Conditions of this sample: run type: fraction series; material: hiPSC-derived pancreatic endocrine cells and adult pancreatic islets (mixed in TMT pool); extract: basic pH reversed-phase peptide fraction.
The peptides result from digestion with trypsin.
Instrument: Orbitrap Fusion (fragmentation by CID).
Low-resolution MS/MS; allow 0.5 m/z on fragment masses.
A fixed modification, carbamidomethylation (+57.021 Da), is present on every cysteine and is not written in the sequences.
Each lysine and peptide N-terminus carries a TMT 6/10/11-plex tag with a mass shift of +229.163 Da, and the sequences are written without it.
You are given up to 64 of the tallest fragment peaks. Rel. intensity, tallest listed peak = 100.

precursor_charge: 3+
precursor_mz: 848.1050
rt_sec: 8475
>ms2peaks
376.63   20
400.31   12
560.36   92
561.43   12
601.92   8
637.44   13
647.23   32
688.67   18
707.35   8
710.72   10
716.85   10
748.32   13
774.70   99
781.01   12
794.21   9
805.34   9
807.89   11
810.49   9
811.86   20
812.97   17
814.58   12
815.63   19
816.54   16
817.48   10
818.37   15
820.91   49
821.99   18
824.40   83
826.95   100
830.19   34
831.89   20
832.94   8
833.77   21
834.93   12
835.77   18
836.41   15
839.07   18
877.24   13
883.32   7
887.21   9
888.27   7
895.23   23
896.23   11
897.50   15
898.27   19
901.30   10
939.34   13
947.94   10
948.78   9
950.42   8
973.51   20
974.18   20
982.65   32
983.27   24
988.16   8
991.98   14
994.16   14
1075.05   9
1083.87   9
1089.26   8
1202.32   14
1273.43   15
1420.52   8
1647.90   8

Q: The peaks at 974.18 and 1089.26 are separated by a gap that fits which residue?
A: They sit 115.08 apart, and that matches aspartate (D) (residue mass 115.03).

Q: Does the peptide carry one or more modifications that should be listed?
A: Yes. Modification list: oxidation on M12 and oxidation on M15.

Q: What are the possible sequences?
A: VAPADGFSDLAM[Oxidation]QVM[Oxidation]TSPSK [confident, 99%]

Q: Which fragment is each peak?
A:
400.31 → b2
560.36 → y3
561.43 → y3 M+1
601.92 → b10++
637.44 → b11++
647.23 → y4
710.72 → b12++
748.32 → y5
774.70 → b13++
824.40 → b14++
877.24 → y6-H2O
887.21 → b7
895.23 → y6
896.23 → y6 M+1
898.27 → b15++
939.34 → b16-H2O++
974.18 → b8
982.65 → b17-H2O++
988.16 → y16++
991.98 → b17++
1075.05 → b19-H2O++
1083.87 → b19++
1089.26 → b9
1202.32 → b10
1273.43 → b11
1420.52 → b12

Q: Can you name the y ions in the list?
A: y3, y4, y5, y6 and y16.

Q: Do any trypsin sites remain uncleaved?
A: No.